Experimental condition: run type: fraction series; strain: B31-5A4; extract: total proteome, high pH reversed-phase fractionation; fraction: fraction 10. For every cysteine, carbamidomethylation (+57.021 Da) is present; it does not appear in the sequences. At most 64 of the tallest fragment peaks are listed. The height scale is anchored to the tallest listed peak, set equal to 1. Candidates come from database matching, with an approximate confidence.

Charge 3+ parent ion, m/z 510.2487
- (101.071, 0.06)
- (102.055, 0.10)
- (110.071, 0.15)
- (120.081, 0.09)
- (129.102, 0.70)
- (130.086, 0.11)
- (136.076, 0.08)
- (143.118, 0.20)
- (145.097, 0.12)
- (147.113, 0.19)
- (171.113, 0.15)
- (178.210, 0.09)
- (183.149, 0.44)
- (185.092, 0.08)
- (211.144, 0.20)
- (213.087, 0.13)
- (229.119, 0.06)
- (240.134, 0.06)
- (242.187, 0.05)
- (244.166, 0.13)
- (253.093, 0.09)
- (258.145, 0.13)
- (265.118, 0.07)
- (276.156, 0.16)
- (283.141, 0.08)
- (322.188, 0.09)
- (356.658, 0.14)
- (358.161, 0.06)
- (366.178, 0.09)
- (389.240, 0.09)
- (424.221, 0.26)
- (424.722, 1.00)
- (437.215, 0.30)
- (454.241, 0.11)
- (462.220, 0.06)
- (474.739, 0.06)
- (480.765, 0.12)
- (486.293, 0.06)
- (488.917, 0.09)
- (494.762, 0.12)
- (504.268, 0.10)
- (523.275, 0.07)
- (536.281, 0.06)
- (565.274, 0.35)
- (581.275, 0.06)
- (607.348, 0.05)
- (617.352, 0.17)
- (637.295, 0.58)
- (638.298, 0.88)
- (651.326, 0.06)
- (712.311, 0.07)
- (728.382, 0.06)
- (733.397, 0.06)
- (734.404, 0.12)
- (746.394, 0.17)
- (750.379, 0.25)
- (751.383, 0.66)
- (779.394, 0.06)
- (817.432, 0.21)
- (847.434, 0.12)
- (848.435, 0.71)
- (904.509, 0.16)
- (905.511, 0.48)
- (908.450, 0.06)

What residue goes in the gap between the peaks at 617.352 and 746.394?
The peaks are 129.042 apart, matching glutamate (E) with residue mass 129.043.

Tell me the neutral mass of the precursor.
M = (m/z − 1.00728) × 3 = 1527.724 Da.

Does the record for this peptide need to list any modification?
Yes, the following: oxidation on M6.

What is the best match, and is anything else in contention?
  HDLAQM[+15.9949]AEIDLEK: 99%

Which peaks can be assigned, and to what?
Imm-Q = 101.071; Imm-E = 102.055; Imm-H = 110.071; y1-H2O = 129.102; y1-NH3 = 130.086; y1 = 147.113; b2 = 253.093; y2-H2O = 258.145; y2 = 276.156; b5++ = 283.141; b6++ = 356.658; internal-EID = 358.161; b3 = 366.178; y3 = 389.240; b4 = 437.215; prec-CH4SO+++ = 488.917; y4 = 504.268; b5 = 565.274; y5 = 617.352; b6 = 712.311; y6-H2O = 728.382; y6 = 746.394; y7 = 817.432

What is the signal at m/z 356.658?
Ion b6++ is the peak at m/z 356.658: the first 6 residues (HDLAQM), charge 2+.

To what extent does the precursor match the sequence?
Expected m/z 510.2486; deviation +0.2 ppm.